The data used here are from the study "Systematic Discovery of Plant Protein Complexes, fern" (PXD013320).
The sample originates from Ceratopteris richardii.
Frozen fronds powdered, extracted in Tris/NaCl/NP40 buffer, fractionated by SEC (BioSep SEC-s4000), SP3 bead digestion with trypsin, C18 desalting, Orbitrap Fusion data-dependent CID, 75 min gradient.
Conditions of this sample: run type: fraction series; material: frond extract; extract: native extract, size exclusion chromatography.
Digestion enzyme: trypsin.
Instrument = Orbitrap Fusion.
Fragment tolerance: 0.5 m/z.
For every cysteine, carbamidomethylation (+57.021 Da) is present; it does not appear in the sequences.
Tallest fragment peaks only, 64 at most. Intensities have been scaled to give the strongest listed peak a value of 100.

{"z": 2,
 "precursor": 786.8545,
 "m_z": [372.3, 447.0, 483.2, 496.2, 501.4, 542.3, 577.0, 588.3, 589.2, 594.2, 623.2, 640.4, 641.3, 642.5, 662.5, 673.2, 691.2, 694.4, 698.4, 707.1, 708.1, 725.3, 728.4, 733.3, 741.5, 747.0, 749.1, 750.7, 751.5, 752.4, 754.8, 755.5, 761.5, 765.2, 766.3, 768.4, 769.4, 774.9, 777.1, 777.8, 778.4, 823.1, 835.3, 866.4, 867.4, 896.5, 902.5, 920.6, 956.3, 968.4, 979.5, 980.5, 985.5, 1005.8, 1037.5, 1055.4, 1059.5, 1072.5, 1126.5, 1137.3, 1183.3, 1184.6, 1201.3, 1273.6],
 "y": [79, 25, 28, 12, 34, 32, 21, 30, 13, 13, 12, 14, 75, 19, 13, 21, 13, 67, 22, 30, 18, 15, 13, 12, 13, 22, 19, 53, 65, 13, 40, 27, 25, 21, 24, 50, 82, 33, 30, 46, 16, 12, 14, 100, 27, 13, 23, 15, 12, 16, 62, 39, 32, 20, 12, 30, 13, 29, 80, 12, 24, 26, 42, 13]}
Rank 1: ANNM[Oxidation]FIDYSEPQK (prob. 0.99)
Modified residues: oxidation on M4 | Chemical formula: C68H101N17O24S | Theoretical neutral mass: 1571.6926 Da | Share of listed intensity explained: 46% | Backbone bonds with an ion: 9 of 12 | From protein: Aconitate hydratase (KP509_20G029300, A0A8T2SEQ8) | Position in protein: 432-444 | Taxon: Ceratopteris richardii | Residues the ladder does not order: A1-N2, P11-K13
Labelled peaks:
ion	m/z
y(3)	372.3
y(4)	501.4
y(5)	588.3
y(6)	751.5
y(7)	866.4
y(8)	979.5
y(9)	1126.5
y(10)	1273.6
y(11)++	694.4
b(4)	447.0
b(5)	594.2
b(8)	985.5
b(9)	1072.5
b(10)	1201.3
b(8)-NH3	968.4
b(9)-NH3	1055.4
precursor-H2O++	777.8
y(5) M+1	589.2
y(6) M+1	752.4
y(7) M+1	867.4
y(8) M+1	980.5